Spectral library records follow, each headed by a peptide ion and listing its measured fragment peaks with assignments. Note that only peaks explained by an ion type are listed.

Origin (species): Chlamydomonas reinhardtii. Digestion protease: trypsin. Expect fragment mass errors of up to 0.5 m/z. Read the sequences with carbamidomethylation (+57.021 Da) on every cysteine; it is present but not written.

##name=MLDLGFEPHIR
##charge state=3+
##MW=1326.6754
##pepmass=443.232
      mass       Int.        ion
    217.10         17        a2+
    245.11         11        b2+
    360.17          7        b3+
    361.18          1 b3+ isotope
    425.39          9        y3+
    426.30          1 y3+ isotope
    428.35         24       y7++
    473.32          2        b4+
    484.97         15       y8++
    522.39          8        y4+
    523.40          3 y4+ isotope
    542.55        100       y9++
    598.98         32      y10++
    651.36          2        y5+
Certainty: confident

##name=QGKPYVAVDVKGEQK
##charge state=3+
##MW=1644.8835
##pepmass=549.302
      mass       Int.        ion
    258.14         10    y2-NH3+
    275.14         15        y2+
    314.26          6        b3+
    344.81         55       y6++
    461.24         19        y4+
    462.22          5 y4+ isotope
    487.60         12 y9++ or y13+++
    543.46        100   p-H2O+++
    589.19         12        y5+
    667.11         43      y12++
    677.62         55  b13-H2O++
    686.51         13      b13++
    688.44          6        y6+
    731.14          8      y13++
    741.60         10  b14-H2O++
    750.65         10 b14++ or y14-H2O++
    803.47         10        y7+
    804.48          5 y7+ isotope
    902.55          4        y8+
    958.54          2        b9+
    973.65          2        y9+
Certainty: confident